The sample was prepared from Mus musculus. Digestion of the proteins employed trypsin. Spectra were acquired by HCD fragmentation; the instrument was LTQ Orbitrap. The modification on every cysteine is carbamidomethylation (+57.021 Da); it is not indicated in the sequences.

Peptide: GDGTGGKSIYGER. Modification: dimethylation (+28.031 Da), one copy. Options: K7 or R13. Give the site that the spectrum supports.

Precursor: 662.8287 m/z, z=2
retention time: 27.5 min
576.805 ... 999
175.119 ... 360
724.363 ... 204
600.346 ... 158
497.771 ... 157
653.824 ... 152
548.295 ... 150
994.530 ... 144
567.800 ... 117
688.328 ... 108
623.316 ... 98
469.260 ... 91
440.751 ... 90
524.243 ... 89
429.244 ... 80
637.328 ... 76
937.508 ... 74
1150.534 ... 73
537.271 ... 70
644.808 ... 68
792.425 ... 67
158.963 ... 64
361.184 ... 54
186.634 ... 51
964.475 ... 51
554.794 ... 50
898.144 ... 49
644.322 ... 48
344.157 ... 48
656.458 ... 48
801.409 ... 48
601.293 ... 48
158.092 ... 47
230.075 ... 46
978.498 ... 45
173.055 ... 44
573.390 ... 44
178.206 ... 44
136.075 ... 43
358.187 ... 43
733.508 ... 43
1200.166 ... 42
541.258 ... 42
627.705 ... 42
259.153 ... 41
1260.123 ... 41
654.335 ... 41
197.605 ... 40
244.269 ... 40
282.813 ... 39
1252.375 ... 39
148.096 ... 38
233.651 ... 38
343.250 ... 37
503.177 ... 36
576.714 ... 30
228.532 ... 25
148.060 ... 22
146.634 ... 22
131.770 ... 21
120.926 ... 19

The modification sits at K7, so the peptide is GDGTGGK(me2)SIYGER. What is seen for y1+ at 175.119, b8+ at 688.328 and y6+ at 724.363 fits K7 and does not fit R13.

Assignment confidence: fairly high, 90%
Assignments:
m/z 136.075: immonium Y
m/z 158.092: y1-NH3+
m/z 173.055: b2+
m/z 175.119: y1+
m/z 230.075: b3+
m/z 344.157: y3-NH3+
m/z 361.184: y3+
m/z 440.751: y7++
m/z 469.260: y8++
m/z 497.771: y9++
m/z 524.243: y4+
m/z 548.295: y10++
m/z 567.800: y11-H2O++
m/z 576.805: y11++
m/z 601.293: b7+
m/z 637.328: y5+
m/z 653.824: precursor-H2O++
m/z 688.328: b8+
m/z 724.363: y6+
m/z 801.409: b9+
m/z 937.508: y8+
m/z 964.475: b10+
m/z 994.530: y9+
m/z 1150.534: b12+